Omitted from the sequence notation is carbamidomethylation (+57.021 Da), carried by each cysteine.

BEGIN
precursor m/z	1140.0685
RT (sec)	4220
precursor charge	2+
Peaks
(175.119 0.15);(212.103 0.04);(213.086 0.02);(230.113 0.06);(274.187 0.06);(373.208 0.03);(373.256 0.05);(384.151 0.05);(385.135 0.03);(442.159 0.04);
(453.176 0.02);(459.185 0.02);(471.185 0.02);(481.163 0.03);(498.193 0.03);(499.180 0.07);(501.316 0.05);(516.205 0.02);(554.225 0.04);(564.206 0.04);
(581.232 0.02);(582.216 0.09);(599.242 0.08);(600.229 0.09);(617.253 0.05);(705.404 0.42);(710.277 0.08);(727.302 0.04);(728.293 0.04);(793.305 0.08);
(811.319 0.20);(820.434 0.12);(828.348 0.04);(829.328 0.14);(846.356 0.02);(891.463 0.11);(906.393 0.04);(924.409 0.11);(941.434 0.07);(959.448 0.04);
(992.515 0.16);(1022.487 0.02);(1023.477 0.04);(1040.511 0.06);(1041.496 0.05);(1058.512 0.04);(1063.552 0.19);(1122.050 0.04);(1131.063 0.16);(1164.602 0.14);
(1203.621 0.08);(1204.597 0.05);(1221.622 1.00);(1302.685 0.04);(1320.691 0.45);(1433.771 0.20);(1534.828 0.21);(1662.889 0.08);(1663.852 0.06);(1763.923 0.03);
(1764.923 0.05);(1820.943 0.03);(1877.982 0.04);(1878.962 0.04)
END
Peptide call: QTGDGGTQTLVGTATADGFQVVR
ID confidence: very high, 99%
Alternatives: none
Mods: none | Matched intensity: 84% | Backbone bonds with an ion: 19 of 22 | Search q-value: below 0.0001 | Observed mass: 2278.122 Da | Residues the ladder does not order: Q1-T2, G3-D4, G18-F19
What each peak is:
175.119	y1 +R
274.187	y2 +V
373.256	y3 +V
501.316	y4 +Q
705.404	y6 +GF
820.434	y7 +D
891.463	y8 +A
992.515	y9 +T
1063.552	y10 +A
1164.602	y11 +T
1221.622	y12 +G
1320.691	y13 +V
1433.771	y14 +L
1534.828	y15 +T
1662.889	y16 +Q
1763.923	y17 +T
1820.943	y18 +G
1877.982	y19 +G
230.113	b2 +QT
459.185	b5 +GDG
516.205	b6 +G
617.253	b7 +T
846.356	b9 +QT
959.448	b10 +L
1058.512	b11 +V
1203.621	y12-H2O
1204.597	y12-NH3
1302.685	y13-H2O
212.103	b2-H2O
213.086	b2-NH3
384.151	b4-H2O
385.135	b4-NH3
442.159	b5-NH3
498.193	b6-H2O
499.180	b6-NH3
599.242	b7-H2O
600.229	b7-NH3
727.302	b8-H2O
728.293	b8-NH3
828.348	b9-H2O
829.328	b9-NH3
941.434	b10-H2O
1040.511	b11-H2O
1041.496	b11-NH3
1131.063	p-H2O²⁺
1764.923	y17 M+1

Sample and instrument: The sample is from Myxococcus xanthus DK 1622. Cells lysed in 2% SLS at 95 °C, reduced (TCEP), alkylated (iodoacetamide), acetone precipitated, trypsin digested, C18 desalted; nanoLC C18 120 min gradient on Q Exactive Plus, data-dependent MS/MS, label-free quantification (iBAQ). Recorded for this sample: strain: DK1622 derivative. Protease for the digest: trypsin.